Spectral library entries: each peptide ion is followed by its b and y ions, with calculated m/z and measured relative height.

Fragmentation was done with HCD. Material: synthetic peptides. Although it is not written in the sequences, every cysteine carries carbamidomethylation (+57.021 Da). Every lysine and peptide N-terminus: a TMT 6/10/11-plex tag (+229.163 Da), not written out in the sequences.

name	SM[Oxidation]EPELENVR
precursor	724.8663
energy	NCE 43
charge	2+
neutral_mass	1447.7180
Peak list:
175.119  1.00 y1
274.187  0.21 y2
317.202  0.48 b1
388.230  0.47 y3
428.730  0.01 y7²⁺
464.238  0.05 b2
517.273  0.07 y4
593.280  0.12 b3
630.357  0.30 y5
759.400  0.02 y6
819.376  0.09 b5
856.452  0.46 y7
932.460  0.02 b6
985.495  0.06 y8

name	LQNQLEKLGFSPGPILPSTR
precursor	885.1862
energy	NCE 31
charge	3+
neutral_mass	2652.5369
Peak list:
175.119  0.50 y1
713.445  0.50 b8²⁺
859.006  1.00 b11²⁺
937.547  0.50 y9

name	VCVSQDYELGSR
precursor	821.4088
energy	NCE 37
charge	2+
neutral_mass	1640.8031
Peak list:
175.119  0.29 y1
262.151  0.05 y2
319.172  0.11 y3
329.239  0.44 b1
432.257  0.47 y4
489.269  0.45 b2
561.299  0.05 y5
588.338  0.28 b3
675.370  0.17 b4
724.362  1.00 y6
803.428  0.12 b5
839.389  0.10 y7
918.455  0.76 b6
967.448  0.06 y8
1054.480  0.27 y9
1081.519  0.14 b7
1153.548  0.15 y10
1210.561  0.25 b8
1313.579  0.38 y11
1323.645  0.05 b9
1380.667  0.03 b10

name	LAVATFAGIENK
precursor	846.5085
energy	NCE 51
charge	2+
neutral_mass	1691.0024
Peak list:
343.254  1.00 b1
376.276  0.10 y1
414.291  0.99 b2
490.319  0.08 y2
513.360  0.41 b3
584.397  0.24 b4
619.361  0.04 y3
685.445  0.10 b5
789.467  0.02 y5
903.550  0.01 b7

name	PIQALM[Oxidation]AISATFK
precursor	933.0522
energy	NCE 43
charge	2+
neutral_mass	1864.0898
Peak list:
327.223  0.07 b1
376.276  0.70 y1
440.307  0.66 b2
523.344  0.48 y2
568.366  1.00 b3
624.392  0.31 y3
639.403  0.77 b4
695.429  0.26 y4
752.487  0.46 b5
782.461  0.41 y5
895.545  0.18 y6
899.522  0.06 b6
966.582  0.18 y7
970.559  0.06 b7

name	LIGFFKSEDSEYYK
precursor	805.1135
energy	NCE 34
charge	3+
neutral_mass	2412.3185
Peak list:
343.254  0.72 b1
376.276  0.34 y1
456.338  0.35 b2
513.360  0.12 b3
539.339  0.19 y2
582.881  0.15 b6²⁺
626.397  0.07 b7²⁺
660.428  0.10 b4
690.918  0.18 b8²⁺
702.402  0.20 y3
748.432  1.00 b9²⁺
791.948  0.06 b10²⁺
803.922  0.07 y9²⁺
807.497  0.04 b5
831.445  0.05 y4
856.469  0.17 b11²⁺
877.456  0.06 y10²⁺
918.477  0.36 y5
938.001  0.09 b12²⁺
950.990  0.05 y11²⁺
979.501  0.22 y12²⁺
1019.532  0.05 b13²⁺
1033.504  0.07 y6
1036.043  0.21 y13²⁺
1162.547  0.02 y7
1249.579  0.05 y8

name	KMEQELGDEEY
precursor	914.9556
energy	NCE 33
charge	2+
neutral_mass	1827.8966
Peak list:
182.081  0.07 y1
311.124  0.02 y2
552.810  0.55 b5²⁺
587.428  0.07 b1
609.352  0.29 b6²⁺
637.863  0.14 b7²⁺
695.376  1.00 b8²⁺
718.469  0.03 b2
725.299  0.01 y6
759.897  0.43 b9²⁺
824.419  0.39 b10²⁺
847.511  0.05 b3
975.570  0.04 b4
1104.612  0.08 b5
1217.696  0.04 b6
1274.718  0.02 b7
1389.745  0.03 b8

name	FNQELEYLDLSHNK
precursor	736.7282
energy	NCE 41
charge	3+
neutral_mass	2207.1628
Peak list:
314.192  0.29 y3²⁺
357.708  0.09 y4²⁺
376.276  0.47 y1
377.239  0.19 b1
414.250  0.02 y5²⁺
471.764  0.02 y6²⁺
490.319  1.00 y2
491.282  0.15 b2
528.306  0.01 y7²⁺
619.340  0.43 b3
627.378  0.28 y3
714.410  0.27 y4
748.383  0.91 b4
827.494  0.08 y5
861.467  0.35 b5
942.521  0.09 y6
990.509  0.56 b6
1055.605  0.03 y7
1153.573  0.10 b7
1218.668  0.01 y8
1266.657  0.02 b8
1381.684  0.07 b9